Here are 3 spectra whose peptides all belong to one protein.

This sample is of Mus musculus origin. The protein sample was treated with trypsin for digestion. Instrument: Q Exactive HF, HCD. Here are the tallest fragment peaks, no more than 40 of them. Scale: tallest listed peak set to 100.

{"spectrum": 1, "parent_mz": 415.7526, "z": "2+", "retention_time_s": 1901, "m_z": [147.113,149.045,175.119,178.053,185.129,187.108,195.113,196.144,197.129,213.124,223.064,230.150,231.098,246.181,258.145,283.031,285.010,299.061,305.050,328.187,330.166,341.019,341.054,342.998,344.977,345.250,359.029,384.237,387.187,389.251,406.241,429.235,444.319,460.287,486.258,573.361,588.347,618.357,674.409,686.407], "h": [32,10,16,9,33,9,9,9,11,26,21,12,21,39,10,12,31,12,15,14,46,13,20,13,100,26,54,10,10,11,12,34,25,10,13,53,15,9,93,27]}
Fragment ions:
147.113 → y1 +K
246.181 → y2 +V
345.250 → y3 +V
444.319 → y4 +V
573.361 → y5 +E
674.409 → y6 +T
258.145 → b2 +(cam)-VT
387.187 → b3 +E
486.258 → b4 +V
230.150 → a2
328.187 → int EVV
330.166 → int TEV
429.235 → int TEVV
Shortlist:
* (cam)-VTEVVVK: 85%

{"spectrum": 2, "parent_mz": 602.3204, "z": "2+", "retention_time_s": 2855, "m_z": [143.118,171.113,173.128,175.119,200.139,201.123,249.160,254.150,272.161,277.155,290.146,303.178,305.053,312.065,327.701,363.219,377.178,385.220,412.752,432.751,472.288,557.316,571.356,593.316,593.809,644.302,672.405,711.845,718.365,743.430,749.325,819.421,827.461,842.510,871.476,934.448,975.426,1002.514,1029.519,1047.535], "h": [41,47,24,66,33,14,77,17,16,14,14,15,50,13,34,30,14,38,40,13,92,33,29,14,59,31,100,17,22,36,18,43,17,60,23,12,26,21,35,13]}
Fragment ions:
175.119 → y1 +R
290.146 → y2 +D
377.178 → y3 +S
819.421 → y7
934.448 → y8 +D
1047.535 → y9 +I
385.220 → b3 +RID
827.461 → b7
1029.519 → b9 +SD
593.316 → precursor-H2O++
593.809 → precursor-NH3++
Shortlist:
* RIDSLLESDR: 99%

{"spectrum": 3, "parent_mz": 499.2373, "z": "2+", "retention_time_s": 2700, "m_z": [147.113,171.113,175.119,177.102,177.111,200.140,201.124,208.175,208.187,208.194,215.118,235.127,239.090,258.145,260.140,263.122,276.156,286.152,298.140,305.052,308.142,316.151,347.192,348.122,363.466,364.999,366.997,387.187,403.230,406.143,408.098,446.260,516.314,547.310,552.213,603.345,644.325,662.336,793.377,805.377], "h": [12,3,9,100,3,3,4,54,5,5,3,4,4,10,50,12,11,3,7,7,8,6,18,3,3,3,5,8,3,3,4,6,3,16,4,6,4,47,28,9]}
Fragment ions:
147.113 → y1 +K
276.156 → y2 +E
347.192 → y3 +A
446.260 → y4 +V
547.310 → y5 +T
662.336 → y6 +D
793.377 → y7 +M
552.213 → b4
258.145 → y2-H2O
215.118 → y4-NH3++
644.325 → y6-H2O
177.102 → a1
308.142 → a2
171.113 → int VA
201.124 → int TV
298.140 → int DTV-H2O
316.151 → int DTV
348.122 → int MDT
387.187 → int DTVA
Shortlist:
* (cam)-FMDTVAEK: 85%

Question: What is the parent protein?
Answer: Clusterin (Clu, Q06890).

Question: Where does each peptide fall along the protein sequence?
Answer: RIDSLLESDR (157-166), VTEVVVK (401-407), FMDTVAEK (429-436).

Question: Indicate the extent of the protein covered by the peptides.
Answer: The covered part amounts to 25 of 448 residues (6%).